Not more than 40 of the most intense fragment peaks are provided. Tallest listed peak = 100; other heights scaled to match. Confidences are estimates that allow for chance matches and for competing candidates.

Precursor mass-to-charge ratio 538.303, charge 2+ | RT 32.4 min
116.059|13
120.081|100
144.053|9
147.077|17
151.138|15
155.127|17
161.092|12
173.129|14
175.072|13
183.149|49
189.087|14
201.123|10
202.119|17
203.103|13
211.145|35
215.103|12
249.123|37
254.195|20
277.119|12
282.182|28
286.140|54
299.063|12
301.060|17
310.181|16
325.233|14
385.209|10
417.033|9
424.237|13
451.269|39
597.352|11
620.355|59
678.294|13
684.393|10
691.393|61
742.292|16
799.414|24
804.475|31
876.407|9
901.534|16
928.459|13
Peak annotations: a2 147.077; y1 151.138; b2 175.072; PLA internal 282.182; b4 385.209; y4 424.237; y9(2+) 451.269; y6 620.355; y7 691.393; y8 804.475; y9 901.534
Peptide call: SSPLAPVSGEK[+4.0251]
Conf.: almost certain, 99%
Intensity explained: 33%; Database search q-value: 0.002; From protein: Lipase maturation factor 2 (LMF2, Q9BU23); Protein positions: 663-673; Protein's organism: Homo sapiens; Residues whose order the peaks leave open: P6-V7, S8-E10

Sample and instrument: Organism(s): Homo sapiens. Conditions of this sample: strain: HAP1; material: cells; dose: 5 µM; time: 4 hours; extract: diGly (ubiquitin remnant) peptide enrichment. Proteolysis was carried out with trypsin. Fragment spectra were generated by HCD and measured on Q Exactive Plus.